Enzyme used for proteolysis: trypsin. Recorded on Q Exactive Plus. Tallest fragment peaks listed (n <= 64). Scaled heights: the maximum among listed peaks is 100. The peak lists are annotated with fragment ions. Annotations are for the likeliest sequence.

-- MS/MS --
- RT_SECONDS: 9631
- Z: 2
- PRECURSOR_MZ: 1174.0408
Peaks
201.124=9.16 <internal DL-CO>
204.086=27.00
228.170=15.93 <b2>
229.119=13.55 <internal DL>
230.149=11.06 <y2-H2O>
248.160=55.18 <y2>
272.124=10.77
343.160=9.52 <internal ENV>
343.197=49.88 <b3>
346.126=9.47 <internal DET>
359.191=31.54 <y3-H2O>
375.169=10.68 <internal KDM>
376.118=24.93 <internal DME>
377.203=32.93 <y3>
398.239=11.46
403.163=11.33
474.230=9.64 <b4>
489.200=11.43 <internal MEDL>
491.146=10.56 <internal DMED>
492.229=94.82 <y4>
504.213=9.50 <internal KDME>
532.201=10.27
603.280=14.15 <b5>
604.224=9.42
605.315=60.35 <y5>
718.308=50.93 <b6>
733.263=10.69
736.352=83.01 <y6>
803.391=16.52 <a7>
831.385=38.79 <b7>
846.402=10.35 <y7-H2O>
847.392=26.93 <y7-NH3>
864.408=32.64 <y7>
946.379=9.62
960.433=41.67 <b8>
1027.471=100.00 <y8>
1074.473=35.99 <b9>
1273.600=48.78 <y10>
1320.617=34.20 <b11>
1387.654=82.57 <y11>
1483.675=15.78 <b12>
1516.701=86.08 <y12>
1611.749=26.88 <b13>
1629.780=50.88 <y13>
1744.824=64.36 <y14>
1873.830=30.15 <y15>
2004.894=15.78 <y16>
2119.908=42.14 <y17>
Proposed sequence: VKDMEDLENVFYQMIDETK, probability 0.99
PTMs: none; Formula: C102H159N23O36S2; Theoretical neutral mass: 2346.0760 Da; Error: -3.8 ppm; Share of listed intensity explained: 93%; Backbone bonds with an ion: 15 of 18; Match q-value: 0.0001; Neutral mass: 2346.067 Da